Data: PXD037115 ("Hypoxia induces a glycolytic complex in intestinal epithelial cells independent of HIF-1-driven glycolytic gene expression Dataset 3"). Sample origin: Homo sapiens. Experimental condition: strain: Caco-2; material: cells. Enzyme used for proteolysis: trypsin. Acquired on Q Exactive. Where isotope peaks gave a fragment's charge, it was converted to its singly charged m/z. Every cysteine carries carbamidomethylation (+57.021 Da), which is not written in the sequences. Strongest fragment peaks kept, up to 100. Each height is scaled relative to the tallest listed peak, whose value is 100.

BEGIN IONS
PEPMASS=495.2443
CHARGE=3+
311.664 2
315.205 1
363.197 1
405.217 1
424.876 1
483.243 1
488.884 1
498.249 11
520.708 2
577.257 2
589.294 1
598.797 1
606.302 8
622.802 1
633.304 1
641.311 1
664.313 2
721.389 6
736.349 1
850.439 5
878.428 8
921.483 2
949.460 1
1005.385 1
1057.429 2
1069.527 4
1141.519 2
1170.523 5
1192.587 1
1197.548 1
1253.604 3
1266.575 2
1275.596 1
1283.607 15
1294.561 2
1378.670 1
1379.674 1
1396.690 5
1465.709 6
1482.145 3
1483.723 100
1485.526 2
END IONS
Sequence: SLLINAVEASCIR plus a calcium ion in place of two protons (+37.947 Da), site not determined (probable, 90%)
Neutral mass: 1482.711 Da
Fragment assignments:
y(9)-NH3²⁺: 520.71
y(10)-NH3²⁺: 577.26
y(5): 606.30
y(11)-H2O²⁺: 633.30
a(8): 850.44
b(8): 878.43
b(9): 949.46
y(9): 1057.43
y(10): 1170.52
y(11)-NH3: 1266.58
y(11): 1283.61
y(12)-H2O: 1378.67
y(12)-NH3: 1379.67
y(12): 1396.69
precursor: 1483.72